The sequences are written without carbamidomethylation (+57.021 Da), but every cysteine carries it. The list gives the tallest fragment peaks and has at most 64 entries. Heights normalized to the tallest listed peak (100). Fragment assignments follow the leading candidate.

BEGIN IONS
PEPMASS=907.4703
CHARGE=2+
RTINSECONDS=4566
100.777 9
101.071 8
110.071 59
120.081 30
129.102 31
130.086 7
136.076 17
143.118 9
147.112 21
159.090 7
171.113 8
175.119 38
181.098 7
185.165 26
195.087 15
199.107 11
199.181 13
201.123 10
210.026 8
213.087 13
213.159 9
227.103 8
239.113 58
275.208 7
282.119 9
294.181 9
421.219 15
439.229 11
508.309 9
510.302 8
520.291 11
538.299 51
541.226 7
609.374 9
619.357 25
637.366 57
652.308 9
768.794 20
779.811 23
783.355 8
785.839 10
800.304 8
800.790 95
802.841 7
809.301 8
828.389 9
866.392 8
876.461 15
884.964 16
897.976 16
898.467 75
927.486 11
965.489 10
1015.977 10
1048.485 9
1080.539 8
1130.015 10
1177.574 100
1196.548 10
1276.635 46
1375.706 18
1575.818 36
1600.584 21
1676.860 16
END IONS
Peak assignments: y1 (147.112); y2 (294.181); y4 (508.309); y8 (965.489); y11 (1276.635); y12 (1375.706); y14 (1575.818); y15 (1676.860); b2 (239.113); b4 (439.229); b5 (538.299); b6 (637.366); b11 (1177.574); y1-H2O (129.102); y1-NH3 (130.086); b4-H2O (421.219); b5-H2O (520.291); b6-H2O (619.357); a5 (510.302); a6 (609.374); precursor-H2O 2+ (898.467); internal LV-CO (185.165); internal SL (201.123); internal PD (213.087); internal LV (213.159); internal PDQAE (541.226); Imm-Q (101.071); Imm-H (110.071); Imm-F (120.081)
Possible identities:
#1 HTSLVVPDQAEELTFK | 99%
Modifications: none
Theoretical neutral mass: 1812.9258 Da
Explained intensity: 61%
Bond coverage: 10 of 15
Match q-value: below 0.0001
From protein: Uncharacterized protein (AXG93_215s1200, A0A176W2X9)
Location: 156-171
Organism: Marchantia polymorpha

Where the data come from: The sample comes from Marchantia polymorpha. Recorded for this sample: run type: fraction series; material: thallus with rhizoids; pooled conditions: Tak-1, Tak-2, Mpfer-1, Mpmri-1; extract: strong cation exchange fractionation; fraction: SCX fraction 8. The peptides result from digestion with trypsin. Measured on Q Exactive Plus (HCD).